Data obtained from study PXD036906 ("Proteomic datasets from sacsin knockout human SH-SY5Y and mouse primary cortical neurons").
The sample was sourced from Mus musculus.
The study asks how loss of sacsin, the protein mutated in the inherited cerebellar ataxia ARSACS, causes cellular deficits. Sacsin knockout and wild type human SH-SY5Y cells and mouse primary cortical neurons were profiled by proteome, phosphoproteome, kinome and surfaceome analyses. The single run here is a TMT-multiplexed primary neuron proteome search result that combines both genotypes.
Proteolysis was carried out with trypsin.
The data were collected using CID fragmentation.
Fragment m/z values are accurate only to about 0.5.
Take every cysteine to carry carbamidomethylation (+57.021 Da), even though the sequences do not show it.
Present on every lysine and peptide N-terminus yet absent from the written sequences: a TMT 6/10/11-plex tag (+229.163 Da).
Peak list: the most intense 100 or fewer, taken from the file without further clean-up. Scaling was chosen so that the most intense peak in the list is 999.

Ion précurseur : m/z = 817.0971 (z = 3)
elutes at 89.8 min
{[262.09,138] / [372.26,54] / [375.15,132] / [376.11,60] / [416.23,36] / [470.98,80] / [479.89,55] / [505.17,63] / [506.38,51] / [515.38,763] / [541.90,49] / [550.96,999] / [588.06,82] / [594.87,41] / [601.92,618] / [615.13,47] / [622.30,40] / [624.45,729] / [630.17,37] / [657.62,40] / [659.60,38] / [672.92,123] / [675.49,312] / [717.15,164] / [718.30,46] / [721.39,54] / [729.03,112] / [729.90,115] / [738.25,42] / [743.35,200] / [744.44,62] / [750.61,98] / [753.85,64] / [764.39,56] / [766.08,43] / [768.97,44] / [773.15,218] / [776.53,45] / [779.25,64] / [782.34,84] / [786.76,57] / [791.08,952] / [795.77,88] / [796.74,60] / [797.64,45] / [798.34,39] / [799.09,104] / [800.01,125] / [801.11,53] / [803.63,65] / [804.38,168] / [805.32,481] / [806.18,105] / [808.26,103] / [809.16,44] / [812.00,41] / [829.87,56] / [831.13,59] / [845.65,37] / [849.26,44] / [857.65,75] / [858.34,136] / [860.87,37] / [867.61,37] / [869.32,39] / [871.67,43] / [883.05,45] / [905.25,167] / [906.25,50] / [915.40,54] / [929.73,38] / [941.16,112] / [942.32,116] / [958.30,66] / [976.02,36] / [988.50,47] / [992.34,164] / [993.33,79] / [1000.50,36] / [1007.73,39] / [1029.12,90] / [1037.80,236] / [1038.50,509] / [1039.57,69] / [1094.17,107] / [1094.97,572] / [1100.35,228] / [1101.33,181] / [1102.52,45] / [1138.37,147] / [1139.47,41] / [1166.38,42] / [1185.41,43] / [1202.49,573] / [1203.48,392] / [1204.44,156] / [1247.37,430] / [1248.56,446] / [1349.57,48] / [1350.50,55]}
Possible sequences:
#1 EGDVLSQAAFPLSTSENVLSR (prob. 0.99)
PTMs: only the fixed ones
Molecular formula: C103[13C]4H174N27[15N]O37
Theoretical neutral mass: 2448.2699 Da
Bonds covered: 15 of 20
Order taken from the database: E1-G2, D3-V4, S6-Q7, N17-V18
Peak assignments: 262.09 y2, 375.15 y3, 588.06 y5, 717.15 y6, 804.38 y7, 905.25 y8, 992.34 y9, 1202.49 y11, 601.92 y11(2+), 1349.57 y12, 675.49 y12(2+), 416.23 b2, 630.17 b4, 743.35 b5, 958.30 b7, 1100.35 b9, 1247.37 b10, 624.45 b10(2+), 672.92 b11(2+), 773.15 b13(2+), 1038.50 b18(2+), 1094.97 b19(2+), 1138.37 b20(2+), 1029.12 b18-18(2+) or b8, 718.30 y6 13C, 744.44 b5 13C, 906.25 y8 13C, 993.33 y9 13C, 1101.33 b9 13C, 1203.48 y11 13C